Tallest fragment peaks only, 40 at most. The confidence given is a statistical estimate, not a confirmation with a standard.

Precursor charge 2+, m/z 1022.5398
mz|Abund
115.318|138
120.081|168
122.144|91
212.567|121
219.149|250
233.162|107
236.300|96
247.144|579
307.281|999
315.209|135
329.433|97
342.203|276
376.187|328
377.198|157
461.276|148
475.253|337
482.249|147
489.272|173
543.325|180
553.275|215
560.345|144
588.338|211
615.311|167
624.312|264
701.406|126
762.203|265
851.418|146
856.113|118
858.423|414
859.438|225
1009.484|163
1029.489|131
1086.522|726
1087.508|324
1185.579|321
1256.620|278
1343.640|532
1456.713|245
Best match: VFLDLLSAVGGNPHAAFGMK
Confidence: 0.99
Close rivals: none in contention
Modified residues: none
Chemical formula: C94H146N24O25S
Calculated mass: 2043.0612 Da
Matched intensity: 60%
Bond coverage: 12 of 19
Precursor neutral mass: 2043.065 Da
Stretches of unproven order: V1-F2, L3-D4, G11-N12, P13-H14, F17-K20
Fragment matches: 1086.522 y11, 247.144 b2, 1343.640 y14, 858.423 y8, 475.253 b4, 376.187 FLD internal, 1185.579 y12, 1256.620 y13, 342.203 LDL internal, 624.312 y6, 219.149 a2, 1456.713 y15, 553.275 y5, 588.338 b5, 489.272 FLDL internal, 120.081 F immonium, 482.249 y4, 560.345 a5, 1029.489 y10

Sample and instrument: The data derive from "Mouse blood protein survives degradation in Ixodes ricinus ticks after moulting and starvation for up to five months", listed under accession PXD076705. Organism of origin: Ixodes ricinus. Experimental condition: material: whole tick protein extract (pooled ticks). Peptides were generated by digestion with trypsin. Fragment spectra were generated by HCD and measured on Q Exactive HF.